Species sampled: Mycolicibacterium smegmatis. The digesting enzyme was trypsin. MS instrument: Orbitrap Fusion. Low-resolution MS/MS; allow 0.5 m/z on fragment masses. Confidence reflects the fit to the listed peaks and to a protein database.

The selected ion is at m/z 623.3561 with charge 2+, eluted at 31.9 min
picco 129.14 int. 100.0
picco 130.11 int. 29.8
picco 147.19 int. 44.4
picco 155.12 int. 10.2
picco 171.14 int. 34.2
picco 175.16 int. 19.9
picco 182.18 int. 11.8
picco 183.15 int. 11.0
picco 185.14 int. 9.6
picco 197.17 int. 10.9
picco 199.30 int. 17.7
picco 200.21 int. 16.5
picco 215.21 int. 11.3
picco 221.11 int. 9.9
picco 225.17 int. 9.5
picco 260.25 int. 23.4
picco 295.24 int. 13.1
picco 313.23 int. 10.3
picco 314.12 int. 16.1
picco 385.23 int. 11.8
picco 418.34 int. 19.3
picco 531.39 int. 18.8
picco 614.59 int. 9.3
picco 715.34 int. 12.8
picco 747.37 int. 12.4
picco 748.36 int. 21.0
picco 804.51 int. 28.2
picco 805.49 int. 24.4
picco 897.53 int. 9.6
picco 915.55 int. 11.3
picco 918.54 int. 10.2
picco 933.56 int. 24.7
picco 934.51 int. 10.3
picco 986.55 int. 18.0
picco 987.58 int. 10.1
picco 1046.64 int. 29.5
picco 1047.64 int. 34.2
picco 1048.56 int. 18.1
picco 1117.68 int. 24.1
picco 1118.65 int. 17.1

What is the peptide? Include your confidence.
KALEGTDISAIK
Probability correct: 99%

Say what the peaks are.
129.14 = y1-H2O, 147.19 = y1, 182.18 = b2-H2O, 200.21 = b2, 260.25 = y2, 295.24 = b3-H2O, 313.23 = b3, 418.34 = y4, 531.39 = y5, 614.59 = precursor-H2O++, 715.34 = b7, 747.37 = y7, 804.51 = y8, 897.53 = b9-H2O, 915.55 = b9, 933.56 = y9, 934.51 = y9 iso1, 986.55 = b10, 987.58 = b10 iso1, 1046.64 = y10, 1117.68 = y11, 1118.65 = y11 iso1

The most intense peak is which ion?
Ion y1-H2O is the peak at m/z 129.14: the last residue (K), charge 1+ after loss of water.

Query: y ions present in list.
y1, y2, y4, y5, y7, y8, y9, y10 and y11.

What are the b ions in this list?
b2, b3, b7, b9 and b10.

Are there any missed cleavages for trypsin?
1, C-terminal to K1.